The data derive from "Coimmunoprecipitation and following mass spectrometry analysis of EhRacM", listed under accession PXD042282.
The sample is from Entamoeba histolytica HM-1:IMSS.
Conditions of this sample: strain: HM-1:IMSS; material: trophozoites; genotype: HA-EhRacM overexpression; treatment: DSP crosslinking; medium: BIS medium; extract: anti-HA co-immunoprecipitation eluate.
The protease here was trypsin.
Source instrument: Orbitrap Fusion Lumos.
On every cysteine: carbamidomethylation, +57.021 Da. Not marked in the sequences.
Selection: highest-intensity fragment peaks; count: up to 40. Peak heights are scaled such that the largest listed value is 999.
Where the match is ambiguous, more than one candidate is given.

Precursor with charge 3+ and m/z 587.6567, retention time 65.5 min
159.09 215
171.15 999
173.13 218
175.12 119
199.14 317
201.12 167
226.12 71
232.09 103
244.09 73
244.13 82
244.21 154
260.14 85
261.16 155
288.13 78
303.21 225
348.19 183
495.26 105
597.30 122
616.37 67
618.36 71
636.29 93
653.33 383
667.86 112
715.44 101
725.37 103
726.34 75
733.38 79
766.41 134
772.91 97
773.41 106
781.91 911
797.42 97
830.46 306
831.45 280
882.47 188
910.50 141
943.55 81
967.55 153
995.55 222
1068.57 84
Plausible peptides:
#1 VVLDRPDSLIGTFSNK (prob. 99%)
Precursor mass error: +0.8 ppm
Bond coverage: 10 of 15
Explained peaks:
  171.15 a2
  781.91 y14++
  653.33 y6
  199.14 b2
  831.45 y15++
  995.55 b9
  173.13 int SL-CO
  882.47 b8
  348.19 y3
  201.12 int SL
  261.16 y2
  766.41 y7
  667.86 y12++
  773.41 y14-NH3++
  495.26 y4
  725.37 y13++
  772.91 y14-H2O++
  636.29 y6-NH3
  244.13 y2-NH3